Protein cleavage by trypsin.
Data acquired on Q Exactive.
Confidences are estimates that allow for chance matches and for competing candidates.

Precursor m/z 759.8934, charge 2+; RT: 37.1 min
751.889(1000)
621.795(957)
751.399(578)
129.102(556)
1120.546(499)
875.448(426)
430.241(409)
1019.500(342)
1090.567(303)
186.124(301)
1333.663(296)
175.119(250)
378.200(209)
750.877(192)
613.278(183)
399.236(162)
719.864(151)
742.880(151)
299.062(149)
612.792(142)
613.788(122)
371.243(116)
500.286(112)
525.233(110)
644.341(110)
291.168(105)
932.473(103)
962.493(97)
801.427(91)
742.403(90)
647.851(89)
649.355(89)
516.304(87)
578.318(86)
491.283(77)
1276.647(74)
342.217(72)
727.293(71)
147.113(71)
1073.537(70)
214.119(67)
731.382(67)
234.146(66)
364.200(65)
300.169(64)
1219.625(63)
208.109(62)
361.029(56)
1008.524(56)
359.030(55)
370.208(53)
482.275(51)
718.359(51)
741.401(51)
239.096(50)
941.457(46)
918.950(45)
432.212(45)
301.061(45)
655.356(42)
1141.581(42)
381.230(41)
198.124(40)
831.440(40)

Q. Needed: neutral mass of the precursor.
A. From (m/z − 1.00728) × 2 we get 1517.772 Da.

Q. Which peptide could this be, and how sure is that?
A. GKGGVTGSPEASISGSK (firm)

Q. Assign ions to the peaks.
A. 129.102 y1-H2O, 147.113 y1, 186.124 b2, 214.119 internal GGV, 234.146 y2, 291.168 y3, 300.169 b4, 342.217 internal KGGV, 371.243 a5, 378.200 y4, 381.230 b5-H2O, 399.236 b5, 482.275 b6-H2O, 491.283 y5, 500.286 b6, 578.318 y6, 644.341 b8, 649.355 y7, 731.382 y16 2+, 741.401 b9, 750.877 precursor-H2O 2+, 875.448 y9, 941.457 b11, 962.493 y10, 1019.500 y11, 1120.546 y12, 1141.581 b13, 1219.625 y13, 1276.647 y14, 1333.663 y15

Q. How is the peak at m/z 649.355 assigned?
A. mz=649.355; ion=y7; description=the last 7 residues (ASISGSK), charge 1+